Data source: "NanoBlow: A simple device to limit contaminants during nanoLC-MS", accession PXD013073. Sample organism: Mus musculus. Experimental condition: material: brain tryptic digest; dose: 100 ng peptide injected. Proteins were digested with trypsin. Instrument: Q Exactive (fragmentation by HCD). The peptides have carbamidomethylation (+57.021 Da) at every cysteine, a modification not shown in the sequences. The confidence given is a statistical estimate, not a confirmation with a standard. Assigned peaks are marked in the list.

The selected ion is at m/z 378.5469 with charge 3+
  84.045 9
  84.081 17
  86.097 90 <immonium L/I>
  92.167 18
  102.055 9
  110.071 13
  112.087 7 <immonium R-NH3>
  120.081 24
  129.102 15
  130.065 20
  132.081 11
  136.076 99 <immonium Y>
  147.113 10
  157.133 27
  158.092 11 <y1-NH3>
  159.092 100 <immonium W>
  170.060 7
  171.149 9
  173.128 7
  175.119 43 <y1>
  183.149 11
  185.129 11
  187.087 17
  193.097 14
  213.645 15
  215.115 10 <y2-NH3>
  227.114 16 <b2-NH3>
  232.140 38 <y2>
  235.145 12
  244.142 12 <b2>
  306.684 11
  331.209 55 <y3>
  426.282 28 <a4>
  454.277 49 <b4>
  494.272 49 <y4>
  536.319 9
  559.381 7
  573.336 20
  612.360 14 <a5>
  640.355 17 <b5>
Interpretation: SRPIWYVGR
Probability correct: 99%
Modified residues: none; Formula: C53H80N16O12; Matched intensity: 66%; Backbone bonds with an ion: 6 of 8; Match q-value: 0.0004; From protein: 2-oxoglutarate dehydrogenase-like, mitochondrial (Ogdhl, E9Q7L0); Protein positions: 985-993; Species: Mus musculus; Neutral mass: 1132.619 Da; Peptide ends: one end was not made by the enzyme; Residues the ladder does not order: S1-R2, P3-I4